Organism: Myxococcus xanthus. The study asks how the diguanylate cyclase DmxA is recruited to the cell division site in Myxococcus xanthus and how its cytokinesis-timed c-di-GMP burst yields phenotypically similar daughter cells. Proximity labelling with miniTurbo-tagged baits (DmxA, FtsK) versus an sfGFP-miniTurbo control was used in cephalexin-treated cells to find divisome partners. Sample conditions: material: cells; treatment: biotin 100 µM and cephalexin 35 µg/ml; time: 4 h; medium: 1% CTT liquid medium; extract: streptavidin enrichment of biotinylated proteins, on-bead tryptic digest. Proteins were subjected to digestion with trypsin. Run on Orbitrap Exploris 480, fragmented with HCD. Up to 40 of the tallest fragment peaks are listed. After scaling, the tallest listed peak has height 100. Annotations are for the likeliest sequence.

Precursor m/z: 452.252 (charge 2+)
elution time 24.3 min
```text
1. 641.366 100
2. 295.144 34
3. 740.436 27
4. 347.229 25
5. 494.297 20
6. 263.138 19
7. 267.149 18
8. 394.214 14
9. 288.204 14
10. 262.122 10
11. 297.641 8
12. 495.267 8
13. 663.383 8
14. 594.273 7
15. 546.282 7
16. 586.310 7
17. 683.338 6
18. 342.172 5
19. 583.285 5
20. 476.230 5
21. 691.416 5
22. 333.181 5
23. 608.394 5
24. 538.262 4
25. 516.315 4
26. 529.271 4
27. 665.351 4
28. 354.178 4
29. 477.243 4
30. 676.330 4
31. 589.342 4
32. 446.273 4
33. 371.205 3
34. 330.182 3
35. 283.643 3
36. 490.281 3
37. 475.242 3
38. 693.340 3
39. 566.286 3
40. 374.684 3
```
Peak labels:
347.229 y3
494.297 y4
641.366 y5
740.436 y6
263.138 b2
267.149 internal FF-CO
295.144 internal FF
394.214 internal VFF
Hits:
- YVFFVTK	almost certain
Calculated mass: 902.4902 Da
Species: Myxococcus xanthus